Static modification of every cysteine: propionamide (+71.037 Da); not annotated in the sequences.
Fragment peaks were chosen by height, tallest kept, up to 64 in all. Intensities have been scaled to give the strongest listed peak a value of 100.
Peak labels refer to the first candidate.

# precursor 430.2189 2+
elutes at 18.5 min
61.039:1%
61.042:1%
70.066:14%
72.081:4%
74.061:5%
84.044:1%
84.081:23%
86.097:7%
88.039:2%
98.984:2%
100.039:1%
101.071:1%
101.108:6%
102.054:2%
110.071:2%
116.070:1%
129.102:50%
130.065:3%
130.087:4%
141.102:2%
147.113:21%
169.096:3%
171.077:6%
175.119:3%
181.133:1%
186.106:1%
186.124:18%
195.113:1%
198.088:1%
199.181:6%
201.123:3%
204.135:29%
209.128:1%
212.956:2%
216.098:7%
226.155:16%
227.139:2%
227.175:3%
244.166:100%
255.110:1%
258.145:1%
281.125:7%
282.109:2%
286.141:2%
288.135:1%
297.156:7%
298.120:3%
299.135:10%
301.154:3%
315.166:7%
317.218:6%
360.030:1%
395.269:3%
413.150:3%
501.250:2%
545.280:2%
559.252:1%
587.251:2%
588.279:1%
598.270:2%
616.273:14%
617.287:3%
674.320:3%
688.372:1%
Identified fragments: 147.11 is y1+ +K, 244.17 is y2+ +P, 674.32 is y5+ +EWD, 186.12 is b2+ +GK, 315.17 is b3+ +E, 501.25 is b4+ +W, 616.27 is b5+ +D, 129.10 is y1-H2O+, 130.09 is y1-NH3+, 226.16 is y2-H2O+, 227.14 is y2-NH3+, 169.10 is b2-NH3+, 297.16 is b3-H2O+, 588.28 is a5+, 258.15 is internal-KE, 559.25 is internal-KEWD, 70.07 is imm P, 84.04 is imm E-H2O, 84.08 is imm K-NH3, 88.04 is imm D, 101.11 is imm K, 102.05 is imm E
Candidate sequences:
#1 GKEWDPK (firm)
Formula: C39H58N10O12 | Calculated monoisotopic mass: 858.4236 Da | Precursor mass error: -0.4 ppm | Cleavages seen: 5 of 6 | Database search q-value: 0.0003 | Measured neutral mass: 858.423 Da | Residues whose order the peaks leave open: G1-K2

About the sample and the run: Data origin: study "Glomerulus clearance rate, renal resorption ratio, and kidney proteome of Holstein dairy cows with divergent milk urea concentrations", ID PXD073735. The specimen is from Bos taurus. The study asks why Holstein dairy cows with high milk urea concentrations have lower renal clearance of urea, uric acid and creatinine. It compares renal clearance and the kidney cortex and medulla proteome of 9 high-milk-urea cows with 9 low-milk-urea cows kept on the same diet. Sample details: strain: German Holstein; material: kidney cortex and medulla; medium: total mixed ration, 15% crude protein. Digestion enzyme: trypsin. The measurements were made on Q Exactive HF.